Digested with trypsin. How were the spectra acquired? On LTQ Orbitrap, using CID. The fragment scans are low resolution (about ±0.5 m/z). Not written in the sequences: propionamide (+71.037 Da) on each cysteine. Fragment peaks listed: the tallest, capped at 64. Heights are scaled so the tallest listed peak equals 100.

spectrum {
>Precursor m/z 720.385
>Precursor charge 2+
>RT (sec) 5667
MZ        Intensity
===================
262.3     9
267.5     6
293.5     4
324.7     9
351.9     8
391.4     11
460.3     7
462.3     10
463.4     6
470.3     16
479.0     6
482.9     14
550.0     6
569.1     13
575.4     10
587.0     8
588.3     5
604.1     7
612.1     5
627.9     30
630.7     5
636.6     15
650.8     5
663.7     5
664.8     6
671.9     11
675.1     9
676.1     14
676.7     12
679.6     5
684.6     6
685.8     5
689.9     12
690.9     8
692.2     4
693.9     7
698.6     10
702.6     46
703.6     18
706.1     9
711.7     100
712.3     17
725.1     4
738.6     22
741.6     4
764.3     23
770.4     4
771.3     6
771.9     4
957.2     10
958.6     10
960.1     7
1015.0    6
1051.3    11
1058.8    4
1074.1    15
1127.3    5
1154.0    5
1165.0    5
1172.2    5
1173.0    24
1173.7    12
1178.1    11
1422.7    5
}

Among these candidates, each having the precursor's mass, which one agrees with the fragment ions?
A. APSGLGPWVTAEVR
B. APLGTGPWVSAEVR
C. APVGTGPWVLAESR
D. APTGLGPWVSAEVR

Answer: C

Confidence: confident, 99%
Labelled peaks:
| m/z | ion |
|---|---|
| 262.3 | y2 |
| 391.4 | y3 |
| 462.3 | y4 |
| 575.4 | y5 |
| 587.0 | y11++ |
| 636.6 | y12++ |
| 676.1 | y13-H2O++ |
| 738.6 | a8 |
| 711.7 | precursor-H2O++ |
| 712.3 | precursor-NH3++ |